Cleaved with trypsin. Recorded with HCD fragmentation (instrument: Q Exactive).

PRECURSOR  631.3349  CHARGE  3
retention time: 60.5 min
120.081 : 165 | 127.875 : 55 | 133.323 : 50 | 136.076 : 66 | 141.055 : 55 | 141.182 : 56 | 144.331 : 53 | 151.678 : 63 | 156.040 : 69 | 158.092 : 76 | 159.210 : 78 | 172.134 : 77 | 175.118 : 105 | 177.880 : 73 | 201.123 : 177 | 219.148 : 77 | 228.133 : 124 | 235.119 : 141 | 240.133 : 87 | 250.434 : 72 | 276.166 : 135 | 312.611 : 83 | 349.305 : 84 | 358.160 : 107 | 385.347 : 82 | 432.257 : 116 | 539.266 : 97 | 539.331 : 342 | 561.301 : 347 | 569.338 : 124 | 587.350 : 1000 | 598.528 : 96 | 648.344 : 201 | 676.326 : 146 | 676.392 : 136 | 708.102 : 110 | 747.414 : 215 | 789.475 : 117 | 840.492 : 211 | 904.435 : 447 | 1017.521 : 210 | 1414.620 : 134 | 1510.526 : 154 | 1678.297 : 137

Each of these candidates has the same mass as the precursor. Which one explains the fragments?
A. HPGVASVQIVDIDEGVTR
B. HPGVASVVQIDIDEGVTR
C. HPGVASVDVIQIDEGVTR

Selected: B, HPGVASVVQIDIDEGVTR. Matched b and y ions by option: 8 for A, 10 for B and 7 for C.

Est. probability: 99%
Peak identities:
158.09	y1-NH3
175.12	y1
228.13	int. GVA
235.12	b2
276.17	y2
358.16	int. IDE
432.26	y4
561.30	y5
648.34	b7
676.33	y6
747.41	b8
904.44	y8
1017.52	y9